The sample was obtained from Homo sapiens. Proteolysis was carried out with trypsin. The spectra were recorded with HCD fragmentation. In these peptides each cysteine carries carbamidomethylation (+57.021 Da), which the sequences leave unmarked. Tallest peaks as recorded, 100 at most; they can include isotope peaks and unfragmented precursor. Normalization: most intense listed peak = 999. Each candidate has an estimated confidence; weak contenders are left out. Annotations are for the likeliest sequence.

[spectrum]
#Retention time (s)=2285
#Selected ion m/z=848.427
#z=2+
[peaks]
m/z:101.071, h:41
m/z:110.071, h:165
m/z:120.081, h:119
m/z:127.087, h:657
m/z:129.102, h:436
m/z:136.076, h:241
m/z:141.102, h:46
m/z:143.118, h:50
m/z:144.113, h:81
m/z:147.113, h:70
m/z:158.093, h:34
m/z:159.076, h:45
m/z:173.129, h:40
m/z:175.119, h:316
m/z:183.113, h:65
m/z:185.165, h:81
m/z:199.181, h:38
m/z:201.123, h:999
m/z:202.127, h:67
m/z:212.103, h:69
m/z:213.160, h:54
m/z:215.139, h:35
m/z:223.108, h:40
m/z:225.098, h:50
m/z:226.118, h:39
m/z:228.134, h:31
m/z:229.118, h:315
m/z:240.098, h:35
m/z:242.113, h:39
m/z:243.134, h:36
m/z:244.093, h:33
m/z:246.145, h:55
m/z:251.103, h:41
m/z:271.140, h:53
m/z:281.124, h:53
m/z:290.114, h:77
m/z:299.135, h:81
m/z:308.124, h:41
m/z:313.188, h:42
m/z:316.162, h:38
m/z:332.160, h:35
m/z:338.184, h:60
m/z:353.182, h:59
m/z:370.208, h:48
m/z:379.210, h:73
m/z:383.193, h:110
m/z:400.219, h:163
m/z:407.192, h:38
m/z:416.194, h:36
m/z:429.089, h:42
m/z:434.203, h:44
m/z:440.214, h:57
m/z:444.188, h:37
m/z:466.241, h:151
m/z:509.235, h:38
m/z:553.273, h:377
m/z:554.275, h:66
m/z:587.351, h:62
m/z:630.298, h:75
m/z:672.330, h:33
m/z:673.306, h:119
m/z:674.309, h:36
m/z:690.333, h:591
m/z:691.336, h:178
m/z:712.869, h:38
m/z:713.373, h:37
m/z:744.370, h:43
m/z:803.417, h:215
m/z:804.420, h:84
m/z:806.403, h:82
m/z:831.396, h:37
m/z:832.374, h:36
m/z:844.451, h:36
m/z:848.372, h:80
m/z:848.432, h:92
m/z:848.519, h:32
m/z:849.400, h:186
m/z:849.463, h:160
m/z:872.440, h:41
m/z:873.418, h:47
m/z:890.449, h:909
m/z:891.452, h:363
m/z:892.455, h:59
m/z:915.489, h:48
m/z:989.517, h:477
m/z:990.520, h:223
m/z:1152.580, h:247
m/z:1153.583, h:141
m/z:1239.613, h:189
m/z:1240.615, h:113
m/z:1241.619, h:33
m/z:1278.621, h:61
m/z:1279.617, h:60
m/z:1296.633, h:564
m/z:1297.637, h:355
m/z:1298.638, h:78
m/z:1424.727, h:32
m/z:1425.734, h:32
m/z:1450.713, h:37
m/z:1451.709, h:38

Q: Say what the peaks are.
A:
175.119: y1
379.210: y3
466.241: y4
553.273: y5
690.333: y6
803.417: y7
890.449: y8
989.517: y9
1152.580: y10
1239.613: y11
1296.633: y12
1424.727: y13
712.869: y13++
400.219: b3
806.403: b7
158.093: y1-NH3
673.306: y6-NH3
872.440: y8-H2O
873.418: y8-NH3
1278.621: y12-H2O
383.193: b3-NH3
440.214: b4-NH3
848.432: precursor++
173.129: internal-SI-CO
183.113: internal-SI-H2O
201.123: internal-SI
223.108: internal-SY-CO
225.098: internal-HS
251.103: internal-SY
290.114: internal-GSY-H2O
308.124: internal-GSY
338.184: internal-SIH
407.192: internal-GSYV
110.071: Imm-H
120.081: Imm-F
136.076: Imm-Y
202.127: internal-SI 13C
554.275: y5 13C
674.309: y6-NH3 13C
691.336: y6 13C
713.373: y13++ 13C
804.420: y7 13C
891.452: y8 13C
892.455: y8 13C2
990.520: y9 13C
1153.583: y10 13C
1240.615: y11 13C
1241.619: y11 13C2
1279.617: y12-H2O 13C
1297.637: y12 13C
1298.638: y12 13C2
1425.734: y13 13C

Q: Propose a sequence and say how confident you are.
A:
- (carb)-DIKGSYVSIHSSGFR, secure, 98%

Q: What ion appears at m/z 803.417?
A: The peak at m/z 803.417 is y7: the last 7 residues (IHSSGFR), charge 1+.